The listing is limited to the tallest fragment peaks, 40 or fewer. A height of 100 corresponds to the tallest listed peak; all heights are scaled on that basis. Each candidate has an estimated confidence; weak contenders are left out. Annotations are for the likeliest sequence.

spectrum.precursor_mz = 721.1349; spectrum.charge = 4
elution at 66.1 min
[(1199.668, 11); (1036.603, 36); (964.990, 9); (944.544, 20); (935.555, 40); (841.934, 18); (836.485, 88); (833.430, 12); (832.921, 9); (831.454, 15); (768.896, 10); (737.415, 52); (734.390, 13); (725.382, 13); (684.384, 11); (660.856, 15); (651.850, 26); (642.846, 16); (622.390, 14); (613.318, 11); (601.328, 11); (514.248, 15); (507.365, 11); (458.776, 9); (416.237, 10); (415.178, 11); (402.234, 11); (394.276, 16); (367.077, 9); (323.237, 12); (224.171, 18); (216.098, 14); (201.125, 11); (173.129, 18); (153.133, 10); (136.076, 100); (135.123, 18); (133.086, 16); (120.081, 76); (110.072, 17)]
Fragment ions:
ion	m/z
y(1) +K[Label:13C(6)]	153.13
y(2) +A	224.17
y(3) +V	323.24
y(4) +A	394.28
y(5) +I	507.37
y(6) +D	622.39
y(7) +D	737.42
y(8) +V	836.49
y(9) +V	935.56
y(10) +T	1036.60
y(11) +Y	1199.67
b(6)	684.38
b(7) +F	831.45
b(7)++	416.24
b(8) +I	944.54
b(12)++	660.86
b(13)++ +F	734.39
b(15)++ +SQ	841.93
y(1)-H2O	135.12
b(11)-H2O++	601.33
b(12)-H2O++	651.85
b(13)-H2O++	725.38
b(14)-H2O++	768.90
b(15)-NH3++	833.43
b(17)-H2O++	964.99
internal-IS-CO	173.13
internal-IS	201.13
internal-SQ	216.10
imm H	110.07
imm F	120.08
imm Y	136.08
Best hit: GK[Label:13C(6)]QIHNFISTSTFSQYTVVDDIAVAK[Label:13C(6)] - almost certain
PTMs: a heavy SILAC label on K2 and a heavy SILAC label on K26; Formula: C117[13C]12H201N33O41; Monoisotopic mass: 2880.5060 Da; Mass error: +1.5 ppm; Protein's organism: Mus musculus; Neutral mass: 2880.510 Da

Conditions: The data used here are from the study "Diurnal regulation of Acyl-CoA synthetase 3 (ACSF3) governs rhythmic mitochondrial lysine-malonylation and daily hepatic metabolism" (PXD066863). Derived from Mus musculus. Sample conditions: material: liver; genotype: Acsf3 knockdown (sh-Acsf3); time: 21 hour; extract: anti-malonyl-lysine antibody enrichment; spike-in: heavy SILAC liver reference mix. Proteins were subjected to digestion with trypsin. The instrument was Orbitrap Exploris 480, and the fragmentation method was HCD.